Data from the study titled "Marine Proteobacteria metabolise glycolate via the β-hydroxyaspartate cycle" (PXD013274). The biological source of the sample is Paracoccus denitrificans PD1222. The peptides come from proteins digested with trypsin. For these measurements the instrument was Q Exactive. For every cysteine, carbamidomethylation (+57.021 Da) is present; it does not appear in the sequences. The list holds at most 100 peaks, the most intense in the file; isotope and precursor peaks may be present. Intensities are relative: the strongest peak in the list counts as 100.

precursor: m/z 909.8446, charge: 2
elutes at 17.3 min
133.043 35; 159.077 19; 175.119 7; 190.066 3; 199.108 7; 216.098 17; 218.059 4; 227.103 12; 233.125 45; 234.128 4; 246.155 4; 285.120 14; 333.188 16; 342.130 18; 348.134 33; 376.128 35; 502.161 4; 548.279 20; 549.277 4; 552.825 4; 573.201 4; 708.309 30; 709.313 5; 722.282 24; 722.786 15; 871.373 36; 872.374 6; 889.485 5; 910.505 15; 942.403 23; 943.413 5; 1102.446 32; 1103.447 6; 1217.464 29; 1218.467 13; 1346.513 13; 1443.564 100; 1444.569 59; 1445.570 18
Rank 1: TGGCPEDCAYCSQSAR (high, 99%)
PTMs: only the fixed ones
Chemical formula: C69H107N23O29S3
Monoisotopic mass: 1817.6767 Da
Cleavages seen: 13 of 15
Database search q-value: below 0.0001
From protein: Biotin synthase 2 (bioB2, A1B656)
Species: Paracoccus denitrificans
Order taken from the database: T1-G2, S12-Q13
Annotated peaks: 133.043 (C(cam) immonium) | 159.077 (b(2)) | 175.119 (y(1)) | 190.066 (internal GC-CO) | 199.108 (internal PE-CO) | 216.098 (b(3)) | 218.059 (internal GC) | 227.103 (internal PE) | 246.155 (y(2)) | 333.188 (y(3)) | 342.130 (internal PED) | 348.134 (a(4)) | 376.128 (b(4)) | 502.161 (internal CPED) | 548.279 (y(5)) | 549.277 (y(5)+i) | 573.201 (internal PEDCA) | 708.309 (y(6)) | 709.313 (y(6)+i) | 722.282 (y(12)²⁺) | 722.786 (y(12)²⁺+i) | 871.373 (y(7)) | 872.374 (y(7)+i) | 942.403 (y(8)) | 943.413 (y(8)+i) | 1102.446 (y(9)) | 1103.447 (y(9)+i) | 1217.464 (y(10)) | 1218.467 (y(10)+i) | 1346.513 (y(11)) | 1443.564 (y(12)) | 1444.569 (y(12)+i) | 1445.570 (y(12)+2i)